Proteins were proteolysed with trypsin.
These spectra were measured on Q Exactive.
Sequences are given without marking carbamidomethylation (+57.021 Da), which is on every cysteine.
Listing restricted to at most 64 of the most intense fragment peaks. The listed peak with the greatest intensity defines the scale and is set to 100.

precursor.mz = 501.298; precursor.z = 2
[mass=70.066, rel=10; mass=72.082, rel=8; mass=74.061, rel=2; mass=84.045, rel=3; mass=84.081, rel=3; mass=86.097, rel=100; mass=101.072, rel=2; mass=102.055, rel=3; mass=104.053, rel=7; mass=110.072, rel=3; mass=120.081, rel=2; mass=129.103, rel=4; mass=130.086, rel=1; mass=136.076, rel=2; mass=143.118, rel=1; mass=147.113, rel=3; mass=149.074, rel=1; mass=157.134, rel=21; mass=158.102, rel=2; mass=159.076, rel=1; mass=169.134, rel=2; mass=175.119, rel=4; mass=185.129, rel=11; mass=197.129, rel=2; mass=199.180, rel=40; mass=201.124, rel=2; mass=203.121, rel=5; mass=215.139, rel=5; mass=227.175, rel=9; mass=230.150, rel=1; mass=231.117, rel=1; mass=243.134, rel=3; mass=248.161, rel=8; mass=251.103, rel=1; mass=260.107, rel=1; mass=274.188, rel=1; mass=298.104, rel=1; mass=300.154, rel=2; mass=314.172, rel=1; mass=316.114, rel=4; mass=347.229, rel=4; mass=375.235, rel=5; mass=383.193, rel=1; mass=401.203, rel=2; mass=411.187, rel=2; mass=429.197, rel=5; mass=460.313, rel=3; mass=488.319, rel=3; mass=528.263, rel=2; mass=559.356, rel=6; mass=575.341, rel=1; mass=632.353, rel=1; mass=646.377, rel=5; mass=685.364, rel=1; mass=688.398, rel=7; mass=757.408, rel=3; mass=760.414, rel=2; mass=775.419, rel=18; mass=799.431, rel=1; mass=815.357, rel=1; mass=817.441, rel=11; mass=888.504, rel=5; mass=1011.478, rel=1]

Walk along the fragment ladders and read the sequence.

The neutral mass of the precursor (m/z 501.298, 2+) is 1000.581 Da.

y fragments, read from the C-terminus, starting with one water and one proton (19.018):
y1 147.113: +128.095 = K
y2 248.161: +101.048 = T
y3 347.229: +99.068 = V
y4 460.313: +113.084 = L/I
y5 575.341: +115.028 = D
y6 646.377: +71.036 = A
y7 775.419: +129.042 = E
y8 888.504: +113.085 = L/I
Delta (MH+ - last y): 113.08 = L/I

matched_peptide = IIEADLVTK; calculated_mass = 1000.580 Da. The steps do not tell L from I, so the letters chosen there are not shown by the ladders.

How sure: very high
Annotation:
86.097 L/I immonium
199.180 a2
775.419 y7
227.175 b2
72.082 V immonium
248.161 y2
429.197 internal-IEAD
888.504 y8
646.377 y6
215.139 internal-IE-CO
129.103 y1-H2O
316.114 internal-EAD
347.229 y3
243.134 internal-IE
460.313 y4
102.055 E immonium
84.081 K-NH3 immonium
757.408 y7-H2O
147.113 y1
84.045 E-H2O immonium
74.061 T immonium
201.124 internal-VT
300.154 internal-ADL
575.341 y5
130.086 y1-NH3
230.150 y2-H2O
298.104 internal-EAD-H2O
Likely interfering peptide: ALEEALTVR/2 at m/z 501.29, with y1 175.119, b2 185.129, y2 274.188, b3 314.172, y3 375.235, y4 488.319, y5 559.356, y6 688.398, y7 817.441